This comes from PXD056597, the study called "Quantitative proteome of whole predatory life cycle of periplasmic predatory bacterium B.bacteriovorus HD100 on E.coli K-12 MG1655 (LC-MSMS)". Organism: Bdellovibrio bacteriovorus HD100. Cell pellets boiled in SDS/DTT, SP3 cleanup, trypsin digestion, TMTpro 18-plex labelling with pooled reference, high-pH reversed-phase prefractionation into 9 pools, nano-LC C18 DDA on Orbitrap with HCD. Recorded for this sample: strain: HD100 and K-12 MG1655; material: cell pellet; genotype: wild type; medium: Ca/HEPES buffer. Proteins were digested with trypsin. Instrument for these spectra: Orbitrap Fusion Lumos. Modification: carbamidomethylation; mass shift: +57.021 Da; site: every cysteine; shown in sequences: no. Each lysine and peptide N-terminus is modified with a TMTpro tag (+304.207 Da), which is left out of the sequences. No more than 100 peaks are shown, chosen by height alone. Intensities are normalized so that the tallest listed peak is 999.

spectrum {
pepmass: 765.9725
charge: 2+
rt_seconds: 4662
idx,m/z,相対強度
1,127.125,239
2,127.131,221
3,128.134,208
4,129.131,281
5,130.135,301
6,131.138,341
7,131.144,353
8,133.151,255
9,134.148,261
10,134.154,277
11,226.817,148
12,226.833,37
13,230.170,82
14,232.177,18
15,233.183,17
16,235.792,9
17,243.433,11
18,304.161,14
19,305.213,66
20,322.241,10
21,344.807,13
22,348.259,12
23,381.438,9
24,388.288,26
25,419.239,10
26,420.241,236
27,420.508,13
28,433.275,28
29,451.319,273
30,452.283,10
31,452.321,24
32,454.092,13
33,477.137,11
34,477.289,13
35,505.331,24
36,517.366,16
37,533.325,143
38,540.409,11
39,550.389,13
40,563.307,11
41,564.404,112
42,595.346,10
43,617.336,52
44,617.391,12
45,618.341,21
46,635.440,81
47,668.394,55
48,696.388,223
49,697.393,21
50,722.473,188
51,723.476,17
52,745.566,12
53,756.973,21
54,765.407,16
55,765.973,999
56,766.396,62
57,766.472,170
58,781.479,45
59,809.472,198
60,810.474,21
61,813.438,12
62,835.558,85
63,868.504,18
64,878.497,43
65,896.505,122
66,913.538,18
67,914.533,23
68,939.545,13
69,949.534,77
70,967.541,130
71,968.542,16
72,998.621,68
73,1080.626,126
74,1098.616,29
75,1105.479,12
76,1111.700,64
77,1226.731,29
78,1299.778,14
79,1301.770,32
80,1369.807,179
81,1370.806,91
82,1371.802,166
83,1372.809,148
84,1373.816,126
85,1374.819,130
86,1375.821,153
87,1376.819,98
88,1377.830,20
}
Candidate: DLYLSALK, probability 99%
PTMs: only the fixed ones
Theoretical neutral mass: 1529.9314 Da
Mass error: -0.6 ppm
Explained intensity: 76%
Protein: Putative dehydrogenase (Bd3161, Q6MIJ5)
Location: 253-260
Neutral mass: 1529.930 Da
Stretches of unproven order: none
What each peak is: 127.125 = reporter; 127.131 = reporter; 128.134 = reporter; 129.131 = reporter; 130.135 = reporter; 131.138 = reporter; 131.144 = reporter; 133.151 = reporter; 134.148 = reporter; 134.154 = reporter; 305.213 = whole tag; 420.241 = b1; 451.319 = y1; 452.321 = y1 iso1; 505.331 = a2; 533.325 = b2; 564.404 = y2; 635.440 = y3; 668.394 = a3; 696.388 = b3; 697.393 = b3 iso1; 722.473 = y4; 723.476 = y4 iso1; 756.973 = precursor-H2O++; 765.973 = precursor++; 766.472 = precursor++ iso1; 781.479 = a4; 809.472 = b4; 810.474 = b4 iso1; 835.558 = y5; 868.504 = a5; 878.497 = b5-H2O; 896.505 = b5; 939.545 = a6; 949.534 = b6-H2O; 967.541 = b6; 968.542 = b6 iso1; 998.621 = y6; 1080.626 = b7; 1111.700 = y7